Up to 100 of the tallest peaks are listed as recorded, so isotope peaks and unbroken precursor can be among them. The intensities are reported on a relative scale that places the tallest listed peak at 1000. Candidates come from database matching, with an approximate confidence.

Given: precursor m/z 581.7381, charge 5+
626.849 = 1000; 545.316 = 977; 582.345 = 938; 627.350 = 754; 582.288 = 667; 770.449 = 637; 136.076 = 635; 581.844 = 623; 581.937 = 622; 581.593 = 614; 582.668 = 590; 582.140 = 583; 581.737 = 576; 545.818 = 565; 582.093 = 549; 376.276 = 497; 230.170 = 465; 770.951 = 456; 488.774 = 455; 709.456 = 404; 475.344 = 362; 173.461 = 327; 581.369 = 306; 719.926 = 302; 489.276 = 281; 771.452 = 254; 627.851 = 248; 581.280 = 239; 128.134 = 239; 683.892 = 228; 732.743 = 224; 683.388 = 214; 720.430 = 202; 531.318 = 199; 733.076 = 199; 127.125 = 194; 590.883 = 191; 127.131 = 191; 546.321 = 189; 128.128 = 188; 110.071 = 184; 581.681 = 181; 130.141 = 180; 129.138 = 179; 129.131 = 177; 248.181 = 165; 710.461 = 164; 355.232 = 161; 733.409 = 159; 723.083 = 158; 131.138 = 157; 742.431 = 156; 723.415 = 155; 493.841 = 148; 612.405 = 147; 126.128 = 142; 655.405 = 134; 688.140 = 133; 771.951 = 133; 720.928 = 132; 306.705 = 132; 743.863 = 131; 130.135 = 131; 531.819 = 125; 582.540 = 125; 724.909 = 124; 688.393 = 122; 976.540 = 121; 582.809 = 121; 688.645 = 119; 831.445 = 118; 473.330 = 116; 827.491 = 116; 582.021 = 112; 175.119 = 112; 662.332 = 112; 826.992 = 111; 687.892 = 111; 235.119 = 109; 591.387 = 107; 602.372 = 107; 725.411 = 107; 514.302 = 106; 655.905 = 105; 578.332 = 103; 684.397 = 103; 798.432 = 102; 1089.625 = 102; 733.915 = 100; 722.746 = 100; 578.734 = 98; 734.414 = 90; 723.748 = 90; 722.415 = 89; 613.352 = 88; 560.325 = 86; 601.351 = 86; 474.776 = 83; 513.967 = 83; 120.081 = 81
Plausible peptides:
1) (tmt)-GRPTTAYIYITEENK(tmt)PHVK(tmt), 99%
Calculated monoisotopic mass: 2903.6478 Da
Error: +2.2 ppm
Order not fixed by the main ion series: G1-Y7, N14-K15
Interpreted peaks:
* 626.85 = b9++
* 545.32 = b8++
* 582.35 = parent^5 M+3
* 627.35 = b9++ M+1
* 770.45 = y9++
* 136.08 = Y immonium
* 581.94 = parent^5 M+1
* 582.14 = parent^5 M+2
* 581.74 = parent^5
* 545.82 = b8++ M+1
* 376.28 = y1
* 230.17 = tag ion
* 770.95 = y9++ M+1
* 488.77 = b7++
* 709.46 = y4
* 475.34 = y2
* 719.93 = y8++
* 489.28 = b7++ M+1
* 771.45 = y9++ M+2
* 627.85 = b9++ M+2
* 128.13 = reporter
* 683.89 = b10++ M+1
* 732.74 = b15+++
* 683.39 = b10++
* 720.43 = y8++ M+1
* 733.08 = b15+++ M+1
* 127.13 = reporter
* 590.88 = y6++
* 127.13 = reporter
* 546.32 = b8++ M+2
* 128.13 = reporter
* 110.07 = H immonium
* 130.14 = reporter
* 129.14 = reporter
* 129.13 = reporter
* 710.46 = y4 M+1
* 355.23 = y4++
* 733.41 = b15+++ M+2
* 131.14 = reporter
* 612.41 = y3
* 126.13 = reporter
* 655.41 = y7++
* 771.95 = y9++ M+3
* 720.93 = y8++ M+2
* 306.71 = y3++
* 130.14 = reporter
* 724.91 = b11-H2O++
* 976.54 = b7
* 827.49 = y10++ M+1
* 826.99 = y10++
* 235.12 = internal PH
* 591.39 = y6++ M+1
* 725.41 = b11-H2O++ M+1
* 514.30 = y9+++ M+1
* 655.91 = y7++ M+1
* 578.33 = parent-NH3^5
* 684.40 = b10++ M+2
* 798.43 = b12++
* 1089.63 = b8
* 601.35 = internal ENK(tmt)
* 513.97 = y9+++

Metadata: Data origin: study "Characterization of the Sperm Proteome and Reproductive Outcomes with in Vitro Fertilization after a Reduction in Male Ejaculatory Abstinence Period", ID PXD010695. Organism(s): Homo sapiens. Conditions of this sample: material: sperm from semen; clinical group: normal. Protease for the digest: trypsin. MS/MS on Orbitrap Fusion, fragmentation by HCD.